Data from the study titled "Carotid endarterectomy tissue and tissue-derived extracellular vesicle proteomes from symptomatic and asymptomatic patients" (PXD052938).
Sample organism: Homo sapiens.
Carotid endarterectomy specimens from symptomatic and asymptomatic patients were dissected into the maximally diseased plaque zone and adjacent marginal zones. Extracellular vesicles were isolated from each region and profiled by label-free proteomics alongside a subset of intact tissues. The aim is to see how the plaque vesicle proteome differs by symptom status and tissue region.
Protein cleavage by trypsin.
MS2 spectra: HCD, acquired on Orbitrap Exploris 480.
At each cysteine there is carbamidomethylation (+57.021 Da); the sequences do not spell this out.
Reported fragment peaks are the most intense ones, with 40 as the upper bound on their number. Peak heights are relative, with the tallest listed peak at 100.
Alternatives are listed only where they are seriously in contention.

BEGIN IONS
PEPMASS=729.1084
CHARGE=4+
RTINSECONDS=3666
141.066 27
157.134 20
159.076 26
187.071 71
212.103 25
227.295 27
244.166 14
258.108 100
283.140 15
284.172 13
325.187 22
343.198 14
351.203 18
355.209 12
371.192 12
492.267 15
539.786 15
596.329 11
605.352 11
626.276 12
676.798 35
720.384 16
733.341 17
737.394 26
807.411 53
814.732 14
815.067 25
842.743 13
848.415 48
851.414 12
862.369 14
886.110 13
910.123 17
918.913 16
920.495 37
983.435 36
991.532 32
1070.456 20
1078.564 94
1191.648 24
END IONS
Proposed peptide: ADALTNAVAHVDDM[+15.9949]PNALSALSDLHAHK (strong, 95%)
Mods: oxidation on M14
Molecular formula: C123H197N37O43S
Theoretical neutral mass: 2912.4087 Da
Error: -1.4 ppm
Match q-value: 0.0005
Source protein: Hemoglobin subunit alpha (HBA1, P69905)
Residues: 64-91
Termini: one end was not made by the enzyme
Stretches of unproven order: A1-D2, N6-M14, P15-A17, H27-K28
Labelled peaks: 258.108 -> b3 | 1078.564 -> y10 | 187.071 -> b2 | 807.411 -> y7 | 848.415 -> y24+++ | 920.495 -> y8 | 991.532 -> y9 | 737.394 -> y14++ | 159.076 -> a2 | 815.067 -> y23+++ 13C | 212.103 -> int. PN | 1191.648 -> y11 | 720.384 -> y6 | 492.267 -> y4 | 539.786 -> y10++ | 283.140 -> int. PNA | 343.198 -> a4 | 814.732 -> y23+++ | 284.172 -> y2 | 886.110 -> y25+++ | 355.209 -> y3 | 371.192 -> b4 | 605.352 -> y5 | 596.329 -> y11++